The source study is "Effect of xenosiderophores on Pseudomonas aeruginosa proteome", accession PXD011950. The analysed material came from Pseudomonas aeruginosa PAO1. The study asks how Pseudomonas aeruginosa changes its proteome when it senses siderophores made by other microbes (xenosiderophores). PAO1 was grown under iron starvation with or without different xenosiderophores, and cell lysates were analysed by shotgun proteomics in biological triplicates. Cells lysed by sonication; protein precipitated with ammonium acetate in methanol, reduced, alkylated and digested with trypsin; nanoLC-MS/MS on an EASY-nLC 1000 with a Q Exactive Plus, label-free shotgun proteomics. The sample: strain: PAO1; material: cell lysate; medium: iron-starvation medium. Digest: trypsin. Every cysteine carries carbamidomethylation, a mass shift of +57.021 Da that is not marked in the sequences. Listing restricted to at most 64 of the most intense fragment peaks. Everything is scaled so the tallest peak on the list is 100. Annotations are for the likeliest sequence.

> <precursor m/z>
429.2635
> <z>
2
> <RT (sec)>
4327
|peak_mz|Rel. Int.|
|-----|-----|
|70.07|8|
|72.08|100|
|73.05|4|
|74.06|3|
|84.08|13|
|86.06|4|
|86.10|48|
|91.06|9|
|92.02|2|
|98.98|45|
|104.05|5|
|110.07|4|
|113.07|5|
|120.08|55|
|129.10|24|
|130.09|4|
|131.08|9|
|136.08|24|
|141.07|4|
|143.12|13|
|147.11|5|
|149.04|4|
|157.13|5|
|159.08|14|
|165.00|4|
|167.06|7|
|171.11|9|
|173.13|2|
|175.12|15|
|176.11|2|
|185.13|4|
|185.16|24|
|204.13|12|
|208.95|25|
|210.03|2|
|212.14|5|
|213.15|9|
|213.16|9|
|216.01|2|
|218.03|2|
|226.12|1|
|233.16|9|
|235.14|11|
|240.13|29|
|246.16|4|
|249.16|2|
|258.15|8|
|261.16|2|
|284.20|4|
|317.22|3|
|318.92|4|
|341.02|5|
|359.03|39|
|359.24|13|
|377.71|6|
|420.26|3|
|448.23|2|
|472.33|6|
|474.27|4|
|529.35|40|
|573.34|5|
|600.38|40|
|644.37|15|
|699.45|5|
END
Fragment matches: 175.12: y1+ +R | 246.16: y2+ +A | 359.24: y3+ +L | 472.33: y4+ +L | 529.35: y5+ +G | 600.38: y6+ +A | 699.45: y7+ +V | 159.08: b2+ +GT | 258.15: b3+ +V | 141.07: b2-H2O+ | 240.13: b3-H2O+ | 131.08: a2+ | 420.26: precursor-H2O++ | 143.12: internal-VA-CO | 157.13: internal-LA-CO | 171.11: internal-VA | 185.13: internal-LA | 72.08: imm(V) | 74.06: imm(T) | 86.10: imm(L/I)
Proposed sequence: GTVAGLLAR (prob. 99%)
Error: -0.7 ppm
Bonds covered: 7 of 8
Protein match: Cytidylate kinase (cmk, Q9HZ70)
Taxon: Pseudomonas aeruginosa
Precursor neutral mass: 856.512 Da
Residues the ladder does not order: G1-T2
Further peaks fit a co-eluting peptide: VLAVDLAR, 2+, precursor 428.77. Ions: 284.20: b3+ | 474.27: y4+ | 573.34: y5+ | 644.37: y6+